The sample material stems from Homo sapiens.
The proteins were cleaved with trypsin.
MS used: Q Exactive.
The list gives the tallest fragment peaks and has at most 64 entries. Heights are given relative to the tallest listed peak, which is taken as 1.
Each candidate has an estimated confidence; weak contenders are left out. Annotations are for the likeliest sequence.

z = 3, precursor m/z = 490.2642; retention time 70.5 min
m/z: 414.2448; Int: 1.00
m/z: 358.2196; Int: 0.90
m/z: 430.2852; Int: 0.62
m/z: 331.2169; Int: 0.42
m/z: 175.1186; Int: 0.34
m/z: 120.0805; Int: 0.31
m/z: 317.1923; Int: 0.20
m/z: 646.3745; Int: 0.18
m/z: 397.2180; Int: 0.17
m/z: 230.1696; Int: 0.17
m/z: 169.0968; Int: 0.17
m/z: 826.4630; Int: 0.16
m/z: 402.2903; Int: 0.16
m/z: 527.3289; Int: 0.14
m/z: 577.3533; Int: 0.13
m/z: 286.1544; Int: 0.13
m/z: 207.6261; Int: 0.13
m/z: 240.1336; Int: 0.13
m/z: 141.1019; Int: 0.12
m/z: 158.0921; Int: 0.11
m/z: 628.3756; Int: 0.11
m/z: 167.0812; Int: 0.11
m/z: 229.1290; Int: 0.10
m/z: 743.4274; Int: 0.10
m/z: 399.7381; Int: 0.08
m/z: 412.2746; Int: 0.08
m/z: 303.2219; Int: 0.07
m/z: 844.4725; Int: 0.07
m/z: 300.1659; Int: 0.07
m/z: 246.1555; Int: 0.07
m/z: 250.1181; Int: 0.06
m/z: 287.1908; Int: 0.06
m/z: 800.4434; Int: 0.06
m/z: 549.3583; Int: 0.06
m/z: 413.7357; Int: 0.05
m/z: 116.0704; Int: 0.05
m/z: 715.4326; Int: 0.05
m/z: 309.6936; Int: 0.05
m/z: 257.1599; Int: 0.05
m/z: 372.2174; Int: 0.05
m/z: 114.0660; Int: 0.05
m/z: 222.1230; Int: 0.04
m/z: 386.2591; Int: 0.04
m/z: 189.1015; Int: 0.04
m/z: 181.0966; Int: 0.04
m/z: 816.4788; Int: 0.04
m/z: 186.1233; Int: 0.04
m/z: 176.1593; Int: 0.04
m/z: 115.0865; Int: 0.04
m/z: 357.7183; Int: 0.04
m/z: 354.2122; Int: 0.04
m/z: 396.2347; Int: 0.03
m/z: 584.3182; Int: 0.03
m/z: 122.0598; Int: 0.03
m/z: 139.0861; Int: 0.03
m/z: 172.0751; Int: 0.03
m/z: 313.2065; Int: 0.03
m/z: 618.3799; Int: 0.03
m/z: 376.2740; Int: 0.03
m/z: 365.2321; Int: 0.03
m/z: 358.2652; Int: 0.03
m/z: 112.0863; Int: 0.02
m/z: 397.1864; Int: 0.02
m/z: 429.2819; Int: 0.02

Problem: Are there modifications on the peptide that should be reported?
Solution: Yes. Reportable: a TMT 6/10/11-plex tag on the N-terminus and phosphorylation on S4.

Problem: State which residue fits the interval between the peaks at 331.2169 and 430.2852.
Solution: Subtraction gives 99.0683, which matches the residue mass of valine (V) (99.0684).

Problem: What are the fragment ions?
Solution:
- y1, 175.1186
- y2, 246.1555
- y3, 317.1923
- y4, 414.2448
- y4 2+, 207.6261
- y5, 527.3289
- y6, 628.3756
- b1, 331.2169
- b2, 430.2852
- b3, 577.3533
- y1-NH3, 158.0921
- y2-NH3, 229.1290
- y3-NH3, 300.1659
- y4-H2O, 396.2347
- y4-NH3, 397.2180
- y7-H2O 2+, 354.2122
- b2-H2O, 412.2746
- b4-H3PO4, 646.3745
- b5-H3PO4, 743.4274
- b6-H3PO4, 844.4725
- a1, 303.2219
- a2, 402.2903
- a3, 549.3583
- internal-PA-CO, 141.1019
- internal-PA, 169.0968
- internal-PAA, 240.1336
- immonium R-NH3, 112.0863
- immonium F, 120.0805
- intact tag, 230.1696

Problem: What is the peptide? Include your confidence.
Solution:
- [TMT6plex]-TVFS[Phospho]PTLPAAR [confident]